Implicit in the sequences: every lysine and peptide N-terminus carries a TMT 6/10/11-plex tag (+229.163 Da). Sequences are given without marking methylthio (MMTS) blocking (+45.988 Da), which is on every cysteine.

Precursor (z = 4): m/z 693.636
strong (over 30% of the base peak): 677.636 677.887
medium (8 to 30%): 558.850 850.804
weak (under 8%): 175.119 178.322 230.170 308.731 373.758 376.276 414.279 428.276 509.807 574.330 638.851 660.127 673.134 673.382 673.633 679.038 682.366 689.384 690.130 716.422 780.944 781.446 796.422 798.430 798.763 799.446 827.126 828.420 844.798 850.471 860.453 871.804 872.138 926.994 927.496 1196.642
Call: M(ox)KNAYEESLDQLETLKR
Estimated probability: 90%
Competing matches: -
PTMs: oxidation on M1; Molecular formula: C112[13C]12H206N27[15N]3O38S; Theoretical neutral mass: 2770.5144 Da; Explained intensity: 70%; Source protein: Myosin-2 (Myh2, G3UW82); Protein's organism: Mus musculus; Precursor neutral mass: 2770.515 Da; Residues whose order the peaks leave open: M1-A4, Y5-E6, S8-D10, Q11-E13, T14-K16
Identified fragments: 175.119: y(1), 230.170: tag ion, 373.758: y(4)^2+, 558.850: y(7)^2+, 677.636: parent-CH4SO^4+, 677.887: parent-CH4SO^4+ iso1, 689.384: parent-NH3^4+, 716.422: y(10)^2+, 780.944: y(11)^2+, 781.446: y(11)^2+ iso1, 828.420: b(10)^2+, 926.994: y(13)^2+, 927.496: y(13)^2+ iso1

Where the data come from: Organism of origin: Mus musculus. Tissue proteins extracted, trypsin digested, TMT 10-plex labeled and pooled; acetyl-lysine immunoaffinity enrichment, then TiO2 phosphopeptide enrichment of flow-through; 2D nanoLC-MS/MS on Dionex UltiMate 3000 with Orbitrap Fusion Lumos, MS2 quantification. The sample: strain: C57BL/6J; material: quadriceps muscle; extract: TiO2 phosphopeptide enrichment (acetyl-lysine flow-through); sex: female; mixed groups: young, aged, aged + Corylin, pooled reference. Digestion protease: trypsin. Acquisition was done on Orbitrap Fusion Lumos.